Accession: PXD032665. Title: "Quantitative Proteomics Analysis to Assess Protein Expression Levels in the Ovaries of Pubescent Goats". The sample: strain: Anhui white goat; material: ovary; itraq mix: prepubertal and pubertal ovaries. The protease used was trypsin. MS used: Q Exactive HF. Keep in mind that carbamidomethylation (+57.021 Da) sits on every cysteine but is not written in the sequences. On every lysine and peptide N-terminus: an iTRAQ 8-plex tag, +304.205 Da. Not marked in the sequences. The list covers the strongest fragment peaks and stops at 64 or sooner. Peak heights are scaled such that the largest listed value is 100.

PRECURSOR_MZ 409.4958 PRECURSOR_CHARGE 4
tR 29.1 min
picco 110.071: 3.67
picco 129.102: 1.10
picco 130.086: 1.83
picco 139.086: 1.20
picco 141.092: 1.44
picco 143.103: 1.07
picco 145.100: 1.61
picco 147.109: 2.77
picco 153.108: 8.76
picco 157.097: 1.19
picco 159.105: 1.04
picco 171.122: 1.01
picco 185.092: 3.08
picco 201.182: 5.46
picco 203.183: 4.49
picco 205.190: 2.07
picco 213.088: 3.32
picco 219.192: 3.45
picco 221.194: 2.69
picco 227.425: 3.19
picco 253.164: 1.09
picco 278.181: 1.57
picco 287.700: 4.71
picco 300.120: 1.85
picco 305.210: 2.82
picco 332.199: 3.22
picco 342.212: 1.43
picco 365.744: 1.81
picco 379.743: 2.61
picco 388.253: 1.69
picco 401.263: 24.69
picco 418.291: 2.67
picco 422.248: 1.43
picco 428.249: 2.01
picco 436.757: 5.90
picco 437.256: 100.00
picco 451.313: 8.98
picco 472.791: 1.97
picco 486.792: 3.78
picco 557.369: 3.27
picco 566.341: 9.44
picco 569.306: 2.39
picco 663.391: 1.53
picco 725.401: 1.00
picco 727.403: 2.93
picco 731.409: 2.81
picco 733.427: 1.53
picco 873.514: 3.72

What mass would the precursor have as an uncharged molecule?
The value is 1633.954 Da, the product of (m/z − 1.00728) and 4.

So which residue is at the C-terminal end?
That is lysine (K).

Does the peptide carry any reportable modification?
Nope.

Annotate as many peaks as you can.
451.313 [y1], 566.341 [y2], 663.391 [y3], 332.199 [y3^2+], 418.291 [b1], 287.700 [b2^2+], 379.743 [b4^2+], 873.514 [b5], 437.256 [b5^2+], 486.792 [b6^2+], 557.369 [b2-17], 428.249 [b5-18^2+], 157.097 [int(PS-28)], 185.092 [int(PS)], 300.120 [int(PSD)], 305.210 [cleaved tag]

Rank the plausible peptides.
LRPSDVPDK (99%)

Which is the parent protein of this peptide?
Alkaline phosphodiesterase I (ENPP1, A0A452FZ57), residues 457 to 465 (shared; other genes: 6).